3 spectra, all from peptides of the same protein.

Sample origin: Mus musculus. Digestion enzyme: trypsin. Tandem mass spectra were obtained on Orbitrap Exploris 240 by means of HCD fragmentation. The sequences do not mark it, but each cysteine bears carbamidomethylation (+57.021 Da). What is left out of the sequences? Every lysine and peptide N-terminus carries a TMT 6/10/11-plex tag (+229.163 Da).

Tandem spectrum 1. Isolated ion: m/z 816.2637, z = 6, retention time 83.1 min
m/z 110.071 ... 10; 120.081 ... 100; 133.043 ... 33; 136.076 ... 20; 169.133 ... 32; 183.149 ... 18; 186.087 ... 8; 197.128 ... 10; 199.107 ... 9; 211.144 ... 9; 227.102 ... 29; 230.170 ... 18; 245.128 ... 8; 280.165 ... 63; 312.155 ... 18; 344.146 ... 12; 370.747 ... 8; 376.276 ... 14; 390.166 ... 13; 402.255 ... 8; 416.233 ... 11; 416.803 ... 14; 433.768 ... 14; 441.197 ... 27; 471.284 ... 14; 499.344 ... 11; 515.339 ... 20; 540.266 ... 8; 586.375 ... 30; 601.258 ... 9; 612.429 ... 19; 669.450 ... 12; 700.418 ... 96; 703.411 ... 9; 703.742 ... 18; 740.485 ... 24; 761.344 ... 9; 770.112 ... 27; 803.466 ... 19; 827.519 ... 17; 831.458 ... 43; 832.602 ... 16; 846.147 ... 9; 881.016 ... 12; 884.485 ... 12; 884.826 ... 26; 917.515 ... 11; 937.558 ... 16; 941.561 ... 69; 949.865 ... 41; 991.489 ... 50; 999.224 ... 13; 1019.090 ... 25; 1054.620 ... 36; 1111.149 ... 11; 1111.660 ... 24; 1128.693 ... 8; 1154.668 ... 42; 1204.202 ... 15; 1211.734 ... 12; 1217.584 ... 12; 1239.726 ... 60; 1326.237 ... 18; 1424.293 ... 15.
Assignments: y1 +K at 376.276; y3 +KV at 832.602; y3(2+) at 416.803; y11(2+) at 881.016; y12(2+) +L at 937.558; y13(2+) +Y at 1019.090; y14(3+) +A at 703.411; y15(2+) +I at 1111.149; y16(2+) +S at 1154.668; y16(3+) at 770.112; y17(2+) +V at 1204.202; y18(3+) +E at 846.147; y19(2+) +D at 1326.237; y19(3+) at 884.485; y20(3+) +V at 917.515; y21(2+) +P at 1424.293; y21(3+) at 949.865; b2 +AT at 402.255; b3 +I at 515.339; b4 +A at 586.375; b5 +N at 700.418; b6 +M at 831.458; b7 +C at 991.489; b9 +PE at 1217.584; a6 at 803.466; int PV-CO at 169.133; int AN at 186.087; int PV at 197.128; int PE-CO at 199.107; int PE at 227.102; int FP at 245.128; int PVD at 312.155; int VDE at 344.146; int PEY at 390.166; int PVDE at 441.197; int PVDEV at 540.266; imm(F) at 120.081; imm(C(cam)) at 133.043; imm(Y) at 136.076; tag ion at 230.170; y14(3+)+i at 703.742; y19(3+)+i at 884.826; y15(2+)+i at 1111.660
Leading candidate: ATIANMCPEYGATAAFFPVDEVSIAYLLQTGREEDKVK
Match probability: 99%

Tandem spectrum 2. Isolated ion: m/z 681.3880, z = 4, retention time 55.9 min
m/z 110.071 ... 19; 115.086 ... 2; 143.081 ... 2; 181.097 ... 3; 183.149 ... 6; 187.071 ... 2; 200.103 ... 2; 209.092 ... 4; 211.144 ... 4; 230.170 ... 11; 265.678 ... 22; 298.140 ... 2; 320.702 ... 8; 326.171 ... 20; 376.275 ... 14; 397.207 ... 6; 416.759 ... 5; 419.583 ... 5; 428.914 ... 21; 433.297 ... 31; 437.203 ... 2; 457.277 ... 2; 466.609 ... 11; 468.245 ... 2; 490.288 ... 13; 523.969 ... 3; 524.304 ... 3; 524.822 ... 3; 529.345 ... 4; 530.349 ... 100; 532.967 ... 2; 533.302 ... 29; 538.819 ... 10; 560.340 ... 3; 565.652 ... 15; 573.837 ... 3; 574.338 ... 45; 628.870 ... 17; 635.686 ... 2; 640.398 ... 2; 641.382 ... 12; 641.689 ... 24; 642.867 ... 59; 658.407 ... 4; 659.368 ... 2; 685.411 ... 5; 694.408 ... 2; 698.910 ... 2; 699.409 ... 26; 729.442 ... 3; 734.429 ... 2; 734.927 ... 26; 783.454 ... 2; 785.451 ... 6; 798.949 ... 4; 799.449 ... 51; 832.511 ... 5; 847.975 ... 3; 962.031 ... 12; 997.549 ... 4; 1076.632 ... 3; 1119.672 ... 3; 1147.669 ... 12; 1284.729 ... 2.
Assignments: y1 +K at 376.275; y2 +G at 433.297; y3 +P at 530.349; y3(2+) at 265.678; y4 +Q at 658.407; y5 +A at 729.442; b3 +MKN at 832.511; b3(2+) at 416.759; b5 +PF at 1076.632; b5(2+) at 538.819; b6 +A at 1147.669; b6(2+) at 574.338; b7 +H at 1284.729; b7(2+) at 642.867; b7(3+) at 428.914; b8(2+) +L at 699.409; b8(3+) at 466.609; b9(2+) +A at 734.927; b9(3+) at 490.288; b10(2+) +E at 799.449; b10(3+) at 533.302; b11(2+) +P at 847.975; b11(3+) at 565.652; b13(2+) +LD at 962.031; b13(3+) at 641.689; b14(2+) +A at 997.549; y4-H2O at 640.398; y4-NH3 at 641.382; y6-NH3 at 783.454; a6 at 1119.672; int AA-CO at 115.086; int AA at 143.081; int PL-CO at 183.149; int DA at 187.071; int AQ at 200.103; int PL at 211.144; int AEP at 298.140; int PLD at 326.171; int PLDA at 397.207; int PLDAA at 468.245; imm(H) at 110.071; tag ion at 230.170
Leading candidate: MKNPFAHLAEPLDAAQPGK
Match probability: 99%

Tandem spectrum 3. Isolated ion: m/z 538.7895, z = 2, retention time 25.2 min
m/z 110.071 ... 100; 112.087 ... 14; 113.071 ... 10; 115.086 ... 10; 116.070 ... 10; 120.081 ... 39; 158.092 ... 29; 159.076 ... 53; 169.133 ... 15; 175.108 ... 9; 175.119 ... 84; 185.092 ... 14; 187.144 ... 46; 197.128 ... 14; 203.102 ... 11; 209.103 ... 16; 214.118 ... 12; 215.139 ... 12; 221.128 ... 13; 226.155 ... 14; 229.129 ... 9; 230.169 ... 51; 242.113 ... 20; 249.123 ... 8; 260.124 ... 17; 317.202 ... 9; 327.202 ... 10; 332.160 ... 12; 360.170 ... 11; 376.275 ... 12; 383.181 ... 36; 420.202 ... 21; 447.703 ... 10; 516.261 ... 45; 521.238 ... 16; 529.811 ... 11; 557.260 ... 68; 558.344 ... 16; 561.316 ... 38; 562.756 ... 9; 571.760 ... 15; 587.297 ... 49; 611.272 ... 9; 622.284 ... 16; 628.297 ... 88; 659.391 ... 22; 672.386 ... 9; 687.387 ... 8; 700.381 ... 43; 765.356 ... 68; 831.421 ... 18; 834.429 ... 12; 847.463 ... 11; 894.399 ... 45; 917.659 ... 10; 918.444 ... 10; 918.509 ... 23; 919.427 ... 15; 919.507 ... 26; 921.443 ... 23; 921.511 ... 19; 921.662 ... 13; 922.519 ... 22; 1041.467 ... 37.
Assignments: y1 +R at 175.119; y5 at 561.316; b3 +GND at 516.261; b4 +A at 587.297; b5 +I at 700.381; b6 +M at 831.421; y1-NH3 at 158.092; y2-NH3 at 229.129; y3-NH3 at 360.170; a5 at 672.386; imm(R-NH3) at 112.087; tag ion at 230.169
Leading candidate: GNDAIMAR
Match probability: 98%

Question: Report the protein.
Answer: Cytoplasmic aconitate hydratase (Aco1, P28271).

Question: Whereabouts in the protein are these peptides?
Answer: MKNPFAHLAEPLDAAQPGK (1-19), ATIANMCPEYGATAAFFPVDEVSIAYLLQTGREEDKVK (294-331), GNDAIMAR (714-721).

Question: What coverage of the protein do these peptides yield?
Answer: 65 of 889 residues; coverage 7%.